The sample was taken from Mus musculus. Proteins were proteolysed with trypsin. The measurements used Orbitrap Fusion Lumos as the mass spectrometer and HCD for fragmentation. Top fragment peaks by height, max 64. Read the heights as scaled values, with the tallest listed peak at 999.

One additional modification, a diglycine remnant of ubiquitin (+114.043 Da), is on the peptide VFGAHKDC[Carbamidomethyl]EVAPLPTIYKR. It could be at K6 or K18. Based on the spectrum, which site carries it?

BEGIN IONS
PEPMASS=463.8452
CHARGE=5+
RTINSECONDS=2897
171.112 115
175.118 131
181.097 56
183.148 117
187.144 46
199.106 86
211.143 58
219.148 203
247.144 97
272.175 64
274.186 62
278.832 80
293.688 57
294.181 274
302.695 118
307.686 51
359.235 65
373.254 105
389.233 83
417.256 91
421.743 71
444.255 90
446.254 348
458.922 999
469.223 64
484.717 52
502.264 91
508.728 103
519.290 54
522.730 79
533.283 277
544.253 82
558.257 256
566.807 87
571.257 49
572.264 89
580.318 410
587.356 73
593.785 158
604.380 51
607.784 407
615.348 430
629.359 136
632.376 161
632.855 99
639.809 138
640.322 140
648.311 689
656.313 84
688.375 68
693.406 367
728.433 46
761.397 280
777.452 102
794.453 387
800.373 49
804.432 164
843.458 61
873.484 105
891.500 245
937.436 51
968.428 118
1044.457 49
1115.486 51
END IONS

It sits on K18: VFGAHKDC[Carbamidomethyl]EVAPLPTIYK[GG]R. When tested against y3 at 580.318, b11++ at 607.784 and y5 at 794.453, the placement at K18 holds and the placement at K6 does not.

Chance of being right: 99%
Annotated peaks: 175.118 -> y1 +R | 417.256 -> y2 +K[GG] | 580.318 -> y3 +Y | 693.406 -> y4 +I | 794.453 -> y5 +T | 891.500 -> y6 +P | 446.254 -> y6++ | 247.144 -> b2 +VF | 1044.457 -> b9 | 522.730 -> b9++ | 572.264 -> b10++ +V | 607.784 -> b11++ +A | 656.313 -> b12++ +P | 873.484 -> y6-H2O | 219.148 -> a2 | 519.290 -> internal-IYK[GG]